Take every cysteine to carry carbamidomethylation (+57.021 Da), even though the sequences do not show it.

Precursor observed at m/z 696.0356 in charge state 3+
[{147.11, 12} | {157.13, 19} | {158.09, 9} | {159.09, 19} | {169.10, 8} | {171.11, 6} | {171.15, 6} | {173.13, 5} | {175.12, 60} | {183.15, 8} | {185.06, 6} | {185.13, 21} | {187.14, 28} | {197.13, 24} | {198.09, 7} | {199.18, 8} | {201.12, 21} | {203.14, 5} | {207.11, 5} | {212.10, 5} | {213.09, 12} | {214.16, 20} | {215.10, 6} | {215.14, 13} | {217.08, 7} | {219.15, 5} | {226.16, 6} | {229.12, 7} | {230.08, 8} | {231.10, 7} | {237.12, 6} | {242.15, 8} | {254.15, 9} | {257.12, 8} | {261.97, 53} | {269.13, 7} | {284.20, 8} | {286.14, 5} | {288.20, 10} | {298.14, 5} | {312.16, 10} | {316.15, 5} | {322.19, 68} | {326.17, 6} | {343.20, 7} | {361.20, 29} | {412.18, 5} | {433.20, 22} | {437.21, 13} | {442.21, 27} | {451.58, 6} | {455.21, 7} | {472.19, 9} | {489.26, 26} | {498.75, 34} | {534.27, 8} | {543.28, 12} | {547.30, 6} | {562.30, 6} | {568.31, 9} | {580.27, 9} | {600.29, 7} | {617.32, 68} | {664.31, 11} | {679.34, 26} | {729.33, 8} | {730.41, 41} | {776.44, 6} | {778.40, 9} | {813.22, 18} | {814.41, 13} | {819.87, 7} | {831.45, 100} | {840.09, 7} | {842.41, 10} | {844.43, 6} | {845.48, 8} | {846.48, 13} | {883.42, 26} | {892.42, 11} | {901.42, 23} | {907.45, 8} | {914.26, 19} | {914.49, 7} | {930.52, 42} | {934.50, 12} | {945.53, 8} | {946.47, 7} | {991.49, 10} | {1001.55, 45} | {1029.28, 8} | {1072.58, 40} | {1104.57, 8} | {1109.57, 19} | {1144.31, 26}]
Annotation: 175.12 -> y1+ | 361.20 -> y2+ | 489.26 -> y3+ | 617.32 -> y4+ | 730.41 -> y5+ | 831.45 -> y6+ | 930.52 -> y7+ | 1001.55 -> y8+ | 1072.58 -> y9+ | 242.15 -> b2+ | 343.20 -> b3+ | 814.41 -> b7+ | 901.42 -> b8+ | 158.09 -> y1-NH3+ | 600.29 -> y4-NH3+ | 326.17 -> b3-NH3+ | 455.21 -> b4-NH3+ | 568.31 -> b5-NH3+ | 883.42 -> b8-H2O+ | 214.16 -> a2+ | 157.13 -> internal IA-CO | 171.11 -> internal AV | 173.13 -> internal SI-CO | 185.13 -> internal IA | 187.14 -> internal IT-CO | 197.13 -> internal IT-H2O | 201.12 -> internal SI | 213.09 -> internal TE-H2O | 215.14 -> internal IT | 230.08 -> internal ND | 231.10 -> internal TE | 298.14 -> internal DSI-H2O | 316.15 -> internal DSI | 159.09 -> Imm-W
Sequence: QITELNDSIAAVTLQQWR, 99%
Modifications: none
Calculated monoisotopic mass: 2085.0855 Da
Mass error: -0.2 ppm
Share of listed intensity explained: 52%
Backbone bonds with an ion: 13 of 17
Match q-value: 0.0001
Neutral mass: 2085.085 Da
Stretches of unproven order: Q1-I2, E4-D7

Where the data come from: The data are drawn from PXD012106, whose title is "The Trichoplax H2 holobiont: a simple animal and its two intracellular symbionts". The origin of the sample is Trichoplax sp. H2. Recorded for this sample: material: whole animals. Peptides were generated by digestion with trypsin. Which instrument and fragmentation? Q Exactive and HCD.